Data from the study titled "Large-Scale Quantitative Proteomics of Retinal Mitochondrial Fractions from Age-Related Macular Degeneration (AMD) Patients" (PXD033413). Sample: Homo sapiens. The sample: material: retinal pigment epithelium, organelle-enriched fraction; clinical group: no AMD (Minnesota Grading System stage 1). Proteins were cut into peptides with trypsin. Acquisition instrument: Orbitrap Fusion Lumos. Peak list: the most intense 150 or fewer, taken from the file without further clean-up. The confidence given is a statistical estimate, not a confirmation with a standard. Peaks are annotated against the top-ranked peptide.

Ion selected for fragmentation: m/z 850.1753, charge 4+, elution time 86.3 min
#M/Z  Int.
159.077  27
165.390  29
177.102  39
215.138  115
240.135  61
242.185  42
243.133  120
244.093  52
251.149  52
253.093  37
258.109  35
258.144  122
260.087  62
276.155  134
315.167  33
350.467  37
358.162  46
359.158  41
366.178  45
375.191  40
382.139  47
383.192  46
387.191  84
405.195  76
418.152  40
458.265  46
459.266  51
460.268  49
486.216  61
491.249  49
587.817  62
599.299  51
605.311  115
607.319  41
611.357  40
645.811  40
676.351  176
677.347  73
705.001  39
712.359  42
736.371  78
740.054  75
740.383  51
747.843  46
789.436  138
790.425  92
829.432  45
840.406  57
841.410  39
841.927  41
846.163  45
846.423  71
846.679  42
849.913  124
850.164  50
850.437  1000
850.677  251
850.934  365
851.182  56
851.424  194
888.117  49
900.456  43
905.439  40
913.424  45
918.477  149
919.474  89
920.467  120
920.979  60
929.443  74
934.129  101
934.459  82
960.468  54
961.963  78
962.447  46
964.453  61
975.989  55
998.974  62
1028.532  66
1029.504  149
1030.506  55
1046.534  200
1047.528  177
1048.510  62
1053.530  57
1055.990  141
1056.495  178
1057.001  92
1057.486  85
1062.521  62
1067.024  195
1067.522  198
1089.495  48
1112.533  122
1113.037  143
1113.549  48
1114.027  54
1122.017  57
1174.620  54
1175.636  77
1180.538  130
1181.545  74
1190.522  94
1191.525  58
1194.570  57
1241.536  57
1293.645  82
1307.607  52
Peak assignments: 276.155: y2 +EK, 405.195: y3 +E, 605.311: y5 +SI, 676.351: y6 +A, 789.436: y7 +L, 918.477: y8 +E, 1046.534: y9 +Q, 1174.620: y10 +K, 587.817: y10^2+, 920.467: y16^2+, 740.054: y19^3+ +LHQ, 888.117: y23^3+, 243.133: b2 +LE, 358.162: b3 +D, 486.216: b4 +Q, 599.299: b5 +L, 736.371: b6 +H, 964.453: b8 +DL, 1180.538: b10 +TD, 1293.645: b11 +L, 998.974: b17^2+, 1055.990: b18^2+ +N, 1112.533: b19^2+ +L, 258.144: y2-18, 387.191: y3-18, 900.456: y8-18, 1028.532: y9-18, 1029.504: y9-17, 975.989: y17-17^2+, 1048.510: b9-17, 215.138: a2, 159.077: AS internal, 242.185: LK internal, 244.093: DQ internal, 251.149: LH internal, 253.093: HD internal, 258.109: QE internal, 366.178: LHD internal, 740.383: y19^3+ isotope, 919.474: y8 isotope, 1030.506: y9-17 isotope, 1056.495: b18^2+ isotope, 1057.001: b18^2+ 2nd isotope, 1113.037: b19^2+ isotope, 1181.545: b10 isotope
Plausible peptides:
1. LEDQLHDLTDLHQHETANLKQELASIEEK (almost certain)
PTMs: none
Formula: C145H233N41O53
Intensity explained: 42%
Source protein: Transmembrane and coiled-coil domain protein 3 (TMCC3, Q9ULS5)
Stretches of unproven order: L1-E2, D7-L8, T9-D10, H12-Q13, H14-A17, S25-I26, E28-K29